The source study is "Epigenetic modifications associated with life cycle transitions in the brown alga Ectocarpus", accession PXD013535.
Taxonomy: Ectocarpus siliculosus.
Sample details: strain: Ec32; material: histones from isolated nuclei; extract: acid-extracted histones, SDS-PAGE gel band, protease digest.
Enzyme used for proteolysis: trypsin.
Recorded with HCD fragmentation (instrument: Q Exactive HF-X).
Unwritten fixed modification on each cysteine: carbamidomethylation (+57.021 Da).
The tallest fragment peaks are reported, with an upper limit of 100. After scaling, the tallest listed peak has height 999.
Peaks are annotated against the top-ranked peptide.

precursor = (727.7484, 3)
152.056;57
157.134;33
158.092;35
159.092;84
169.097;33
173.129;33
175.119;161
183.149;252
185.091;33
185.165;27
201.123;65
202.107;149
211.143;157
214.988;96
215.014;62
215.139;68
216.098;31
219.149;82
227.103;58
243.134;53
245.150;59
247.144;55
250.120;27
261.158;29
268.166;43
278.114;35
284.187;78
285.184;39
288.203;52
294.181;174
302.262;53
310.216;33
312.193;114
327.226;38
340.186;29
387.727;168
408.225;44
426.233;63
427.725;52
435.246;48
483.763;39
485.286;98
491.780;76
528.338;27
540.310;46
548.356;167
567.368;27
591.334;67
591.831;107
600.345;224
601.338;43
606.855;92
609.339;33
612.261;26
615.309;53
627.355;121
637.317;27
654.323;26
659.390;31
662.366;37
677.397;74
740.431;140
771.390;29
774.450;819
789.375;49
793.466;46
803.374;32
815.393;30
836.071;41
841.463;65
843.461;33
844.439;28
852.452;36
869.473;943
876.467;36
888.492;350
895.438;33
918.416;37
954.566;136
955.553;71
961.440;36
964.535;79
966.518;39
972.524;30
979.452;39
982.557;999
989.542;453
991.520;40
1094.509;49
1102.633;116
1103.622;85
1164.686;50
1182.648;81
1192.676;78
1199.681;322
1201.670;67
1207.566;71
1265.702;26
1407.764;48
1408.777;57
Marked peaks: 158.09 y1-NH3, 175.12 y1, 183.15 internal LP-CO, 211.14 internal LP, 215.14 a2, 216.10 internal TN, 227.10 internal PE, 243.13 b2, 261.16 internal LF, 288.20 y2, 294.18 internal PLT-H2O, 312.19 internal PLT, 340.19 internal ELP, 387.73 y6^2+, 426.23 b7-H2O^2+, 435.25 b7^2+, 491.78 b8^2+, 540.31 b9^2+, 548.36 y4, 591.33 y10-H2O^2+, 591.83 y10-NH3^2+, 600.35 y10^2+, 609.34 b5-H2O, 659.39 y5-H2O, 677.40 y5, 740.43 b6, 774.45 y6, 852.45 b7-NH3, 869.47 b7, 888.49 y7, 954.57 a8, 964.54 b8-H2O, 972.52 y8-NH3, 982.56 b8, 989.54 y8, 1102.63 y9, 1182.65 y10-NH3, 1199.68 y10
Rank 1: ELREVIELPLTNPELFIR
How sure: near certain
Runners-up: none
Modified residues: none
Formula: C100H165N25O29
Matched intensity: 68%
From protein: AAA+ ATPase domain-containing protein (Esi_0098_0041, D7G9F8)
Residues: 149-166
Protein's organism: Ectocarpus siliculosus